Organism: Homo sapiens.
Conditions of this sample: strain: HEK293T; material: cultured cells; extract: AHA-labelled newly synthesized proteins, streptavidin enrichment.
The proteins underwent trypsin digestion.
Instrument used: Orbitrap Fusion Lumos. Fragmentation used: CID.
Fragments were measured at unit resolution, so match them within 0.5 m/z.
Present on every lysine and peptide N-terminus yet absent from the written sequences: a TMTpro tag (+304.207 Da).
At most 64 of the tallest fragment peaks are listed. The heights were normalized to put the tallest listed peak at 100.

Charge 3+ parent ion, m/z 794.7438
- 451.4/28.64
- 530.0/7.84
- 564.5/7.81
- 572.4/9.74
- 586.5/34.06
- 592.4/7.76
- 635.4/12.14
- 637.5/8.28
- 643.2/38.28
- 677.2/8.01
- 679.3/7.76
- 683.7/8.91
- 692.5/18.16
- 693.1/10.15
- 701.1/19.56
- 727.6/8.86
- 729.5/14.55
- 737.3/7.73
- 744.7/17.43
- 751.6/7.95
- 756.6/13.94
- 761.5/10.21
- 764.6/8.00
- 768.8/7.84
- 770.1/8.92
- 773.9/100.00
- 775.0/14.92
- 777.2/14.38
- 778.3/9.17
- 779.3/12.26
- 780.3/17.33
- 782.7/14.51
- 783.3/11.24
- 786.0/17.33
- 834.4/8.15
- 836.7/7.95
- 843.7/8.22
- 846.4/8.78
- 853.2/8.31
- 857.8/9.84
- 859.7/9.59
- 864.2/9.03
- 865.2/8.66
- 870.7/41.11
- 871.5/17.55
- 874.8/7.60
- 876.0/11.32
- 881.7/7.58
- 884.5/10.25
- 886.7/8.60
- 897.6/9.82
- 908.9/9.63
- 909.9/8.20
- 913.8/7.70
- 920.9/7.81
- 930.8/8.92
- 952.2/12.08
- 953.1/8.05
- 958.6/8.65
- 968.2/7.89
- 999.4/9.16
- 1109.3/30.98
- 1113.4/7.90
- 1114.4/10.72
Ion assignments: 756.6 -> y6, 884.5 -> y7, 999.4 -> y8, 592.4 -> b3, 859.7 -> b6, 930.8 -> b7, 586.5 -> b9^2+, 692.5 -> b11^2+, 870.7 -> b14^2+, 952.2 -> b15^2+, 1109.3 -> b18^2+, 683.7 -> b11-18^2+, 564.5 -> a3, 643.2 -> b10^2+ or y5
First choice: ASEPGLAQLLVDQIYENAM(ox)
Confidence: 0.90
Competing matches: n/a
Modifications: oxidation on M19; Theoretical neutral mass: 2381.2109 Da; Mass error: -0.6 ppm; Intensity explained: 29%; Bond coverage: 10 of 18; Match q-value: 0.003; Species: Homo sapiens; Specificity: one end was not made by the enzyme; Residues whose order the peaks leave open: A1-E3, P4-L6, Q8-L9, L10-V11, E16-A18